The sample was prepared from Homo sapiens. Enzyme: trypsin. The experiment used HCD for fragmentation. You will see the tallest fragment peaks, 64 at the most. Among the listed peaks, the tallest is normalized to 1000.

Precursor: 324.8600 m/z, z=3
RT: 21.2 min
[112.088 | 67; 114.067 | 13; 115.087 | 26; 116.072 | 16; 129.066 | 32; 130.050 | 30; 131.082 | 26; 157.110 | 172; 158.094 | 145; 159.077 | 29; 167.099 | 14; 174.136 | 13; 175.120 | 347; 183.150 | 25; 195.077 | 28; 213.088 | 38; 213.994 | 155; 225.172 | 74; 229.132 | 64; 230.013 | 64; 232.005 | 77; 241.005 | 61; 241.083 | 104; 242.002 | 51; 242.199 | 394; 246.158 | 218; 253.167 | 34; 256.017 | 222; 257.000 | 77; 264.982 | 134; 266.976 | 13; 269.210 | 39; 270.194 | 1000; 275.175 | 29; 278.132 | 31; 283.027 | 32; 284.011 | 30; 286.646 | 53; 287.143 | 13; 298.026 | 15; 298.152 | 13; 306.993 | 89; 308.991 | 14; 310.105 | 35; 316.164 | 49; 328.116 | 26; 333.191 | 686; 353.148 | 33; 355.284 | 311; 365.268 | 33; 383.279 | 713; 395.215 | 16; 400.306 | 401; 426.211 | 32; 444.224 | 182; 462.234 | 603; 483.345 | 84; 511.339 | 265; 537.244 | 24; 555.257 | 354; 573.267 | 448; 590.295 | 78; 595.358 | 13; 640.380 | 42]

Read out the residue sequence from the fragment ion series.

Neutral mass 971.558 Da (precursor m/z 324.8600, 3+).

y ladder from the C-terminus, baseline water + proton = 19.018:
y1 175.120: +156.102 = R
y2 246.158: +71.038 = A
y3 333.191: +87.033 = S
y4 462.234: +129.043 = E
y5 590.295: +128.061 = Q
Intact peptide (MH+) less the final y ion: 382.27 = a stretch of undetermined residues

Take a proton (1.007) as the start and read the b series from the N-terminus:
b2 270.194: +269.187 = a gap (could be L/I + R, in either order)
b3 383.279: +113.085 = L/I
b4 511.339: +128.060 = Q
b5 640.380: +129.041 = E
How far from the last b ion to MH+ minus water? 314.17 = a gap (could be K + W, in either order)

From these steps alone: <269.187>LQESAR. Leu and Ile weigh the same, so both are written L.

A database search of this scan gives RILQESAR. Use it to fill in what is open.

269.187: RI, 269.185 by calculation
Total: 971.551 Da calculated, 971.558 Da from the precursor.

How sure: 99%
Explained peaks: 270.19 b2, 383.28 b3, 333.19 y3, 462.23 y4, 573.27 y5-NH3, 242.20 a2, 175.12 y1, 355.28 a3, 511.34 b4, 246.16 y2, 444.22 y4-H2O, 157.11 y1-H2O, 158.09 y1-NH3, 483.35 a4, 590.30 y5, 112.09 imm. R-NH3, 229.13 y2-NH3, 286.65 y5-H2O(2+), 316.16 y3-NH3, 640.38 b5, 253.17 b2-NH3, 365.27 b3-H2O, 159.08 internal-SA, 131.08 internal-SA-CO, 167.10 y3(2+)